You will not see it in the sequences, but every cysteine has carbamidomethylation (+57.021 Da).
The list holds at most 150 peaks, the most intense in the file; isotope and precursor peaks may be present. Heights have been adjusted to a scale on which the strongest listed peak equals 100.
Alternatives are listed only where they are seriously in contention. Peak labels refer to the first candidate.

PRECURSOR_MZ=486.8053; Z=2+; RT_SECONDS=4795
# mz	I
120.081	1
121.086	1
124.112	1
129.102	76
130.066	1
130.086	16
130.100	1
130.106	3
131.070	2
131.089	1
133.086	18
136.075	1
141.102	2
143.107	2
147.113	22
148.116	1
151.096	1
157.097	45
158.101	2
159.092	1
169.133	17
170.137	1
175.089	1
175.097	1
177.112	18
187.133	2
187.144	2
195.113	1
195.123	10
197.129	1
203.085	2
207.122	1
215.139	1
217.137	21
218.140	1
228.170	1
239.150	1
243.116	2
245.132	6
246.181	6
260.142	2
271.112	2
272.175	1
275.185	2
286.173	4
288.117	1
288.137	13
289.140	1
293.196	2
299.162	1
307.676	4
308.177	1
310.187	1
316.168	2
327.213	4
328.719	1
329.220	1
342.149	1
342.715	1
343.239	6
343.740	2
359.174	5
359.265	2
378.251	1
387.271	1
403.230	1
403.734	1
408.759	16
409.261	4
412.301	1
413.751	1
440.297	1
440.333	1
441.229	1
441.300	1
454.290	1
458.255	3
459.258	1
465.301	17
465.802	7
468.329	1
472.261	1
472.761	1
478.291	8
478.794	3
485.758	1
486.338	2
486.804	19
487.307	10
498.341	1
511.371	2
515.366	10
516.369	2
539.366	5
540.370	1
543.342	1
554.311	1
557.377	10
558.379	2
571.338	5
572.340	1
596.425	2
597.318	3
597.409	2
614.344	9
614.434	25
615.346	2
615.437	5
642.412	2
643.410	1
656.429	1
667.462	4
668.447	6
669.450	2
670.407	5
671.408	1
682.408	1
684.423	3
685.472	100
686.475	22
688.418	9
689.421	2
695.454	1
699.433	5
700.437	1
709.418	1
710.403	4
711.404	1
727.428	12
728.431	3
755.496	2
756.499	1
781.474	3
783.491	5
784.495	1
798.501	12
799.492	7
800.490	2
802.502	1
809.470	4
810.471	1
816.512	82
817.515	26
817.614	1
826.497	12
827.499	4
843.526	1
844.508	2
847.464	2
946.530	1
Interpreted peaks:
685.472 y_6
816.512 y_7
129.102 a_1
157.097 b_1
817.515 y_7 13C
614.434 y_5
686.475 y_6 13C
147.113 y_1
486.804 precursor^2+
408.759 y_7^2+
130.086 y_1-NH3
288.137 b_2
798.501 a_7
727.428 b_6
826.497 b_7
515.366 y_4
487.307 precursor^2+ 13C
614.344 b_5
478.291 precursor-NH3^2+
799.492 y_7-NH3
668.447 y_6-NH3
343.239 y_6^2+
246.181 y_2
615.437 y_5 13C
359.174 b_3
699.433 a_6
827.499 b_7 13C
327.213 internal AVR
307.676 b_5^2+
710.403 b_6-NH3
409.261 y_7^2+ 13C
809.470 b_7-NH3
597.318 b_5-NH3
458.255 internal MAVR
728.431 b_6 13C
478.794 precursor-NH3^2+ 13C
615.346 b_5 13C
597.409 y_5-NH3
343.740 y_6^2+ 13C
516.369 y_4 13C
158.101 b_1 13C
260.142 a_2
203.085 internal MA
800.490 y_7-NH3 13C
359.265 y_3
669.450 y_6-NH3 13C
440.297 internal AVRI
810.471 b_7-NH3 13C
498.341 y_4-NH3
299.162 b_5-NH3^2+
711.404 b_6-NH3 13C
700.437 a_6 13C
308.177 b_5^2+ 13C
175.089 internal MA-CO
289.140 b_2 13C
441.300 internal AVRI 13C
228.170 y_2-H2O
709.418 b_6-H2O
468.329 internal VRIV
148.116 y_1 13C
459.258 internal MAVR 13C
413.751 b_7^2+
Top hit: (+43.01)-LMAVRIVK (0.85)
Molecular formula: C43H81N13O10S; Share of listed intensity explained: 72%; Cleavages seen: 7 of 7; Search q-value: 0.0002; Order not fixed by the main ion series: none

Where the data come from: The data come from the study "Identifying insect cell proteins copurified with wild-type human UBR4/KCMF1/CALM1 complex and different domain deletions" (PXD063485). This sample is of Trichoplusia ni origin. Complexes overexpressed in High Five cells, purified by HisTrap and size-exclusion chromatography; in-solution urea denaturation, DTT/IAA, digestion with trypsin, LysC or AspN (semi-specific N-terminal search); Orbitrap Exploris 480. The protease here was trypsin. Spectra from Orbitrap Exploris 480, fragmentation method HCD.